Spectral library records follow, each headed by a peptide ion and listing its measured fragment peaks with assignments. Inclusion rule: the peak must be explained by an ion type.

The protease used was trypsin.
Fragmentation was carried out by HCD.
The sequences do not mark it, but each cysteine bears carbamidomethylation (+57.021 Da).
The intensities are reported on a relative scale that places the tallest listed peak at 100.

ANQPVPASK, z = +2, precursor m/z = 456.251
101.071 (26%) imm(Q)
129.102 (15%) y1-H2O
147.113 (6%) y1
158.092 (6%) a2
169.061 (10%) b2-NH3
186.087 (22%) b2
234.145 (11%) y2
256.129 (6%) int(PAS)
297.119 (8%) b3-NH3
305.182 (5%) y3
314.146 (9%) b3
354.705 (19%) y7-H2O++
384.224 (7%) y4-H2O
402.234 (100%) y4
501.303 (8%) y5
598.355 (49%) y6
708.403 (5%) y7-H2O
709.388 (15%) y7-NH3
ID confidence: high